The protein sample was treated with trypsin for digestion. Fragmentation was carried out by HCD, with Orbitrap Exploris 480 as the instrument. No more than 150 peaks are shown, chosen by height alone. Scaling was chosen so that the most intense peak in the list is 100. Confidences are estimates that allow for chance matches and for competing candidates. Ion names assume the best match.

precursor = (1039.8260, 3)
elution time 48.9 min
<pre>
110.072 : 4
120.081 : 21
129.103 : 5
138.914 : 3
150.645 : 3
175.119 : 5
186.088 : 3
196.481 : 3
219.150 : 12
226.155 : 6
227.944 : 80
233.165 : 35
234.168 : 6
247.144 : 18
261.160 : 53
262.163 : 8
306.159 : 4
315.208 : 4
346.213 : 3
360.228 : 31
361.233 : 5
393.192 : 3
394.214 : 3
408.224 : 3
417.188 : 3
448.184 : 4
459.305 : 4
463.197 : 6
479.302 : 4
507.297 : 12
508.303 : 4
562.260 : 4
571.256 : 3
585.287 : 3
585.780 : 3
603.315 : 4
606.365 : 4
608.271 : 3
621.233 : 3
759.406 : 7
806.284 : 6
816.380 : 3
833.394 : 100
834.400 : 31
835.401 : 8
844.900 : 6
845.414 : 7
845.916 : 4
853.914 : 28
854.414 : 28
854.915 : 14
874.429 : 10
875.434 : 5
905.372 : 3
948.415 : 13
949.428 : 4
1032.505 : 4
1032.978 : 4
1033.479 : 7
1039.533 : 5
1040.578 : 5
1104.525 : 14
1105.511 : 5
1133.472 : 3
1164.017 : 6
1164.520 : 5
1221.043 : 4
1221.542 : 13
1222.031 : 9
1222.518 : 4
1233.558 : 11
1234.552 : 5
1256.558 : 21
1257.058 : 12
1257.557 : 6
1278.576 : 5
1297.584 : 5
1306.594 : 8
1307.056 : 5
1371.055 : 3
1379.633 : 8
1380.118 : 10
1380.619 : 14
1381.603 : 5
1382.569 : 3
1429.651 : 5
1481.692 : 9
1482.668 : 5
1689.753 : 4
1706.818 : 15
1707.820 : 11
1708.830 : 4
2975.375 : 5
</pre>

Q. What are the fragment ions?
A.
175.119: y1
306.159: y2
393.192: y3
833.394: y7
948.415: y8
1233.558: y11
1706.818: y15
853.914: y15^2
1032.978: y18^2
1164.017: y20^2
1221.043: y21^2
1256.558: y22^2
1379.633: y24^2
261.160: b2
360.228: b3
507.297: b4
606.365: b5
844.900: y15-H2O^2
1297.584: y23-NH3^2
233.165: a2
479.302: a4
186.088: internal AN
219.150: internal VF-CO
226.155: internal PK
247.144: internal VF
346.213: internal VFV
448.184: internal ANFD
603.315: internal PKTFE
120.081: immonium F
234.168: a2+i
262.163: b2+i
361.233: b3+i
508.303: b4+i
834.400: y7+i
835.401: y7+2i
854.414: y15^2+i
854.915: y15^2+2i
1033.479: y18^2+i
1164.520: y20^2+i
1234.552: y11+i
1257.058: y22^2+i
1257.557: y22^2+2i
1707.820: y15+i
1708.830: y15+2i

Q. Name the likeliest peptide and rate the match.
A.
- FLVFVANFDENDPKTFEGVDPQNTSMR (very high)

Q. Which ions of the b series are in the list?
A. b2, b3, b4 and b5.

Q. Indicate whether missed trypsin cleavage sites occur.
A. 1 in total, after K14.

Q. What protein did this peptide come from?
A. Rab GDP dissociation inhibitor alpha (Gdi1, P50396, Mus musculus), residues 143 to 169.